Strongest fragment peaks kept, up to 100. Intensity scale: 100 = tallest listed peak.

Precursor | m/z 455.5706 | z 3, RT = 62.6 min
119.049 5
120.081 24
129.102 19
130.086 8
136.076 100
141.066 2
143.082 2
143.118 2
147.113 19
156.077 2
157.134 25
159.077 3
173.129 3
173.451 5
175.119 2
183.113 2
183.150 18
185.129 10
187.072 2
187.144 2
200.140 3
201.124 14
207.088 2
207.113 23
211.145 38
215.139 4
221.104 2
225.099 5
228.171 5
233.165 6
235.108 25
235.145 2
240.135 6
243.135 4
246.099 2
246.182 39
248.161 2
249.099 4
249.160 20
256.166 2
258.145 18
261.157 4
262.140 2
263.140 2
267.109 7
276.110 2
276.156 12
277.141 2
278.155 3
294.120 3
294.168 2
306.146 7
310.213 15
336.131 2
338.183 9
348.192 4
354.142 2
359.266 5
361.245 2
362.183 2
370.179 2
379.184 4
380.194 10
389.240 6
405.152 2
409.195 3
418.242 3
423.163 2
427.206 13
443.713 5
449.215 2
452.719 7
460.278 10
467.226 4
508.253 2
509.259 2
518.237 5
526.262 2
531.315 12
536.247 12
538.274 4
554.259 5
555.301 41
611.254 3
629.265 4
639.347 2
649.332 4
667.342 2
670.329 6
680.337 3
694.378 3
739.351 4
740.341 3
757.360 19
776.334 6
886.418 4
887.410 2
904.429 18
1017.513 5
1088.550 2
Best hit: IYALFSDHRDK, almost certain, 99%
Calculated mass: 1363.6884 Da; Matched intensity: 41%; Bonds covered: 9 of 10; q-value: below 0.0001
Peak identities:
y(1)	147.113
y(2)	262.140
y(3)	418.242
y(4)	555.301
y(4)(2+)	278.155
y(5)	670.329
y(6)	757.360
y(6)(2+)	379.184
y(7)	904.429
y(7)(2+)	452.719
y(8)	1017.513
y(8)(2+)	509.259
y(9)	1088.550
b(3)	348.192
y(1)-H2O	129.102
y(1)-NH3	130.086
y(4)-NH3	538.274
y(6)-H2O	739.351
y(6)-NH3	740.341
y(6)-H2O(2+)	370.179
y(7)-H2O	886.418
y(7)-NH3	887.410
y(7)-H2O(2+)	443.713
a(2)	249.160
int DHR	409.195
F immonium	120.081
Y immonium	136.076

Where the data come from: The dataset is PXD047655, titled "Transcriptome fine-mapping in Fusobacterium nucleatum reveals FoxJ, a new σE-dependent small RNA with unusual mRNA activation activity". The sample derives from Fusobacterium nucleatum subsp. nucleatum ATCC 23726. Recorded for this sample: strain: ATCC 23726; material: cells; genome: NZ_CP028109.1. Enzymatic digestion was performed using trypsin. Note that the data were acquired on Orbitrap Fusion with HCD fragmentation.